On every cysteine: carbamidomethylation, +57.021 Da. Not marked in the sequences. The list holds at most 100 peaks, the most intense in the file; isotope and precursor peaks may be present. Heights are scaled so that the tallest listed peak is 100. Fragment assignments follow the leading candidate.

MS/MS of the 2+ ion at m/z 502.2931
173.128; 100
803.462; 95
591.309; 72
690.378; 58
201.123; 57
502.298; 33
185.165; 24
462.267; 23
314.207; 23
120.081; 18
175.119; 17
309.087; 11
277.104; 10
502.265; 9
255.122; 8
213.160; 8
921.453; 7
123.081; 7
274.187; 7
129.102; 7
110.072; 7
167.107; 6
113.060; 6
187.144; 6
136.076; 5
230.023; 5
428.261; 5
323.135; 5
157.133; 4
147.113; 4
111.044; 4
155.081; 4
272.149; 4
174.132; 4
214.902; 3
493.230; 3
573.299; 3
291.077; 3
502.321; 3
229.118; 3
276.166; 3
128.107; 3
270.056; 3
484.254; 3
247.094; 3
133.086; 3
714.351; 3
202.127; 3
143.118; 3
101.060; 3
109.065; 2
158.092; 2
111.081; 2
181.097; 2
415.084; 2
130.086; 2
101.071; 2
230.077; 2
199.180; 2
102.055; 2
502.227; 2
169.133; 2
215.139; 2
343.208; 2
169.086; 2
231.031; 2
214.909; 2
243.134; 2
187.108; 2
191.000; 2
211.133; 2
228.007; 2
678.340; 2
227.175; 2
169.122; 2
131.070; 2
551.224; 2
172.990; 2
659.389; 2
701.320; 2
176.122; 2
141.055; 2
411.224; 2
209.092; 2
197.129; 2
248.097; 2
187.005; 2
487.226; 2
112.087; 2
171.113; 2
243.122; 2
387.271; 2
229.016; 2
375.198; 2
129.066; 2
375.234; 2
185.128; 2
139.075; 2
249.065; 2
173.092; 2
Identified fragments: 173.128 -> a2+ | 803.462 -> y7+ | 591.309 -> y5+ | 690.378 -> y6+ | 201.123 -> b2+ | 185.165 -> int(LV-CO) | 462.267 -> y4+ | 314.207 -> b3+ | 175.119 -> y1+ | 213.160 -> int(LV) | 174.132 -> a2+ M+1 | 573.299 -> y5-H2O+ | 229.118 -> int(VE) | 276.166 -> y2+ | 202.127 -> b2+ M+1 | 158.092 -> y1-NH3+ | 199.180 -> int(IL-CO) | 102.055 -> immonium E | 187.108 -> int(SV) | 227.175 -> int(IL) | 176.122 -> y1+ M+1 | 112.087 -> immonium R-NH3 | 375.234 -> y3+
Candidate: SILVESVTR
Match confidence: near certain
Alternatives: -
Mods: none
Monoisotopic mass: 1002.5710 Da
Precursor mass error: +0.7 ppm
Bond coverage: 7 of 8
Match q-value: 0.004
Neutral mass: 1002.572 Da

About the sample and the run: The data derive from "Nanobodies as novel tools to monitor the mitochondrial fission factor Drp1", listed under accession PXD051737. The biological source of the sample is Homo sapiens. Sample details: strain: U2OS; material: cell lysate pull-down (bound fraction); extract: nanotrap immunoprecipitation. Protease used: trypsin. The spectra were recorded on Q Exactive HF. Multiply charged fragments may be listed at their singly charged m/z, since the data were charge-deconvoluted.